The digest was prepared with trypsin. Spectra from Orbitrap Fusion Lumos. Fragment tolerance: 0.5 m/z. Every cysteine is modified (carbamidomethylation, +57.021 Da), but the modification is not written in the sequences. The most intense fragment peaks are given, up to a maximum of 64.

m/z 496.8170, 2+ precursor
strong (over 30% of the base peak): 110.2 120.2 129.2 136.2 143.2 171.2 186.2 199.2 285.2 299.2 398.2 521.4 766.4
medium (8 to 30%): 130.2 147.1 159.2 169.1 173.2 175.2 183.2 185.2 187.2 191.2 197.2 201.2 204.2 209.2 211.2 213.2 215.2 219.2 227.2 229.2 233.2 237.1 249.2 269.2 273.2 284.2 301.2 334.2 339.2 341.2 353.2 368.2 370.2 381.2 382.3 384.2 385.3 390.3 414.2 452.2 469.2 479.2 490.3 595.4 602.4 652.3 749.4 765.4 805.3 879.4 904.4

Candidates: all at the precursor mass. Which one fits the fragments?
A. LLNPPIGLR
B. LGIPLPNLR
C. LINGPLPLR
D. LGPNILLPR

Candidate C. Matches (b and y ions) = 7 for A, 5 for B, 10 for C and 6 for D.

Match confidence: 0.99
Labelled peaks: [(199.2, "a2"), (766.4, "y7"), (398.2, "b4"), (652.3, "y6"), (175.2, "y1"), (227.2, "b2"), (595.4, "y5"), (209.2, "b2-H2O"), (749.4, "y7-NH3"), (381.2, "b4-NH3"), (368.2, "y3-NH3"), (341.2, "b3"), (879.4, "y8")]